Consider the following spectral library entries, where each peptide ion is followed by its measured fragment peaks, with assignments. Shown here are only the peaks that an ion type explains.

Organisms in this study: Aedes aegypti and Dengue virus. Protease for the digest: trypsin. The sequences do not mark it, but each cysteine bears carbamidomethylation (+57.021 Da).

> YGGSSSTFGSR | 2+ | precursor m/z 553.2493
120.081(15) F immonium
136.076(999) Y immonium
175.119(61) y1+
193.097(103) a2+
221.092(219) b2+
275.144(15) y5-H2O++
278.113(71) b3+
319.171(67) y3+
347.134(17) b4-H2O+
466.243(84) y4+
567.292(97) y5+
654.321(146) y6+
741.351(155) y7+
828.387(90) y8+
885.404(243) y9+
924.417(42) y10-H2O+
942.426(392) y10+
P(correct): 99%

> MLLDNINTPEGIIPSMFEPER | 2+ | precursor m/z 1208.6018
175.119(107) y1+
200.139(41) internal-NI-CO
216.098(42) internal-NT
217.136(139) a2+
228.134(39) internal-NI
229.118(15) internal-LD
230.077(73) internal-DN
245.131(165) b2+
284.124(21) internal-PEG
342.205(14) internal-LLD
343.160(181) internal-LDN
358.215(53) b3+
384.188(44) y3-NH3+
397.209(46) internal-PEGI
401.214(296) y3+
456.246(91) internal-LLDN
473.241(74) b4+
530.255(64) y4+
559.289(20) a5+
570.258(155) b5-NH3+
587.283(158) b5+
607.343(15) internal-PEGIIP
672.373(17) a6+
677.328(81) y5+
682.354(13) b6-H2O+
683.341(81) b6-NH3+
700.370(140) b6+
808.365(50) y6+
814.410(21) b7+
895.395(43) y7+
897.448(20) b8-H2O+
898.432(75) b8-NH3+
915.458(66) b8+
974.439(22) y8-H2O+
975.425(44) y8-NH3+
992.449(999) y8+
1105.531(276) y9+
1218.625(33) y10+
1275.635(186) y11+
1404.683(54) y12+
1484.708(21) y13-NH3+
1501.735(886) y13+
1602.786(122) y14+
1698.821(49) y15-H2O+
1699.800(105) y15-NH3+
1716.821(256) y15+
1943.967(16) y17+
P(correct): 99%

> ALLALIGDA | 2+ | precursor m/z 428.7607
86.097(999) L/I immonium
88.040(124) D immonium
90.055(526) y1+
145.061(118) internal-GD-CO
157.133(380) a2+
171.113(36) internal-IG
173.055(265) internal-GD
185.128(451) b2+
187.071(77) y2-H2O+
199.180(107) internal-LL-CO
205.081(226) y2+
227.175(76) internal-LL
244.093(38) y3-H2O+
262.103(80) y3+
286.139(85) internal-IGD
298.212(553) b3+
341.254(95) a4+
355.233(36) internal-ALIG
357.176(22) y4-H2O+
369.249(422) b4+
375.186(54) y4+
399.223(20) internal-LIGD
411.297(56) internal-LLAL
454.336(76) a5+
482.332(97) b5+
P(correct): 99%

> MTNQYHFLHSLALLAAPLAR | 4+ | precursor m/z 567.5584
157.132(28) internal-LA-CO
158.092(29) y1-NH3+
169.097(35) internal-AP
173.128(189) internal-SL-CO
175.118(313) y1+
183.149(151) internal-PL-CO
185.128(56) internal-LA
201.121(51) internal-SL
205.099(31) a2+
211.143(123) internal-PL
228.649(348) y4++
229.129(43) y2-NH3+
246.155(130) y2+
261.160(26) internal-FL
359.240(206) y3+
439.263(128) y4-NH3+
456.292(999) y4+
527.327(249) y5+
598.367(462) y6+
621.279(135) b10-H2O++
630.280(165) b10++
677.824(108) b11-H2O++
686.824(156) b11++
711.449(139) y7+
713.338(39) b12-H2O++
713.837(49) b12-NH3++
722.343(553) b12++
778.887(121) b13++
1035.470(45) b8+
P(correct): 99%

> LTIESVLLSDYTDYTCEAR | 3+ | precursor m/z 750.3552
159.112(55) internal-SV-CO
173.128(192) internal-LS-CO
175.119(278) y1+
183.112(37) internal-LS-H2O
185.164(49) internal-VL-CO
187.107(112) internal-SV
187.144(283) a2+
189.087(57) internal-ES-CO
197.128(228) b2-H2O+
199.071(55) internal-ES-H2O
199.180(137) internal-LL-CO
201.123(135) internal-LS
203.066(47) internal-SD
213.159(117) internal-VL
215.138(345) b2+
217.081(143) internal-ES
227.175(133) internal-LL
237.123(124) internal-YT-CO
243.133(173) internal-IE
246.155(342) y2+
247.106(51) internal-YT-H2O
251.103(268) internal-DY-CO
265.117(120) internal-YT
279.096(61) internal-DY
282.180(41) internal-SVL-H2O
290.080(49) internal-CE
298.139(208) internal-ESV-H2O
300.191(114) internal-SVL
310.211(164) b3-H2O+
312.154(60) internal-IES-H2O
316.150(178) internal-ESV
328.221(40) b3+
330.166(57) internal-IES
362.133(63) internal-DYT-H2O
366.127(53) internal-SDY
375.197(118) y3+
380.143(116) internal-DYT
413.274(35) internal-SVLL
429.232(108) internal-IESV
439.255(44) b4-H2O+
457.264(100) b4+
526.283(43) b5-H2O+
535.227(537) y4+
625.355(419) b6-H2O+
636.275(973) y5+
643.363(219) b6+
738.314(42) y12-H2O++
738.437(340) b7-H2O+
756.446(109) b7+
781.323(51) y6-H2O+
799.338(936) y6+
896.361(49) y7-H2O+
914.365(999) y7+
997.409(64) y8-H2O+
1015.412(843) y8+
1160.466(38) y9-H2O+
1178.481(242) y9+
1275.482(44) y10-H2O+
1293.508(160) y10+
1362.528(144) y11-H2O+
1380.525(216) y11+
1475.596(57) y12-H2O+
P(correct): 90%

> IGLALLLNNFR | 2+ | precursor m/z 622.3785
86.097(999) L/I immonium
120.081(248) F immonium
157.133(38) internal-LA-CO
171.113(146) b2+
175.119(283) y1+
185.129(52) internal-LA
227.174(42) internal-LL
242.149(180) internal-GLA
284.196(186) b3+
327.240(127) a4+
355.234(204) b4+
436.227(48) y3+
468.315(39) b5+
550.270(167) y4+
663.356(400) y5+
776.440(447) y6+
889.520(421) y7+
960.563(347) y8+
1130.656(62) y10+
P(correct): 99%